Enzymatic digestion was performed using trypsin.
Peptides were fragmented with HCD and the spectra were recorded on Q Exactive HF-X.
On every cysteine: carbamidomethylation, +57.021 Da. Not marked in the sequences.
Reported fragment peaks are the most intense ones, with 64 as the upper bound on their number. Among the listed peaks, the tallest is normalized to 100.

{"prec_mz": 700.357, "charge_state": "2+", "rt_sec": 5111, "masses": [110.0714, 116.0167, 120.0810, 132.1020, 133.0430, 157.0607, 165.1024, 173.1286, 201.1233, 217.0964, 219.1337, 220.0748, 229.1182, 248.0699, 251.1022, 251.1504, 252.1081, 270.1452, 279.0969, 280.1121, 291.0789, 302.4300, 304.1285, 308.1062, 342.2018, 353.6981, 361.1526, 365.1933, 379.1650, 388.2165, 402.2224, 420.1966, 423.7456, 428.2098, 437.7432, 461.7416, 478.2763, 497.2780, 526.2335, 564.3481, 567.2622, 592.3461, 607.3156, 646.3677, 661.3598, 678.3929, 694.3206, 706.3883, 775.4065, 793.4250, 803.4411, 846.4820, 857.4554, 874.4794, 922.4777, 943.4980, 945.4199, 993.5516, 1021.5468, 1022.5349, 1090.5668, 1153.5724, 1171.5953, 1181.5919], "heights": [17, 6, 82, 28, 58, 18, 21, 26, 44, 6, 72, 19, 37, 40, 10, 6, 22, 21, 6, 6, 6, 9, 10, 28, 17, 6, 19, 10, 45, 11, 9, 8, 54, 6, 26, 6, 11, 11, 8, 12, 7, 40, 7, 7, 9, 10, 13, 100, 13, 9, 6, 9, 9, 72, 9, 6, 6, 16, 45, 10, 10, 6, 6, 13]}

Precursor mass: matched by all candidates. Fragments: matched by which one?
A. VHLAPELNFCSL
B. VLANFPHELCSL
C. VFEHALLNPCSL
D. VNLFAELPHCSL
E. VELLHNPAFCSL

E (VELLHNPAFCSL).

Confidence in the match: very strong, 99%
Peak annotations: 132.10 -> y1 +L | 219.13 -> y2 +S | 379.17 -> y3 +C | 526.23 -> y4 +F | 694.32 -> y6 +PA | 945.42 -> y8 +HN | 1171.60 -> y10 +LL | 229.12 -> b2 +VE | 342.20 -> b3 +L | 592.35 -> b5 +LH | 706.39 -> b6 +N | 353.70 -> b6(2+) | 803.44 -> b7 +P | 402.22 -> b7(2+) | 874.48 -> b8 +A | 437.74 -> b8(2+) | 1021.55 -> b9 +F | 361.15 -> y3-H2O | 1153.57 -> y10-H2O | 857.46 -> b8-NH3 | 201.12 -> a2 | 564.35 -> a5 | 678.39 -> a6 | 846.48 -> a8 | 993.55 -> a9 | 220.07 -> internal-CS-CO | 248.07 -> internal-CS | 251.15 -> internal-LH | 252.11 -> internal-HN | 280.11 -> internal-FC-CO | 308.11 -> internal-FC | 365.19 -> internal-LHN | 420.20 -> internal-HNPA | 478.28 -> internal-LLHN | 110.07 -> imm H | 120.08 -> imm F | 133.04 -> imm C(cam)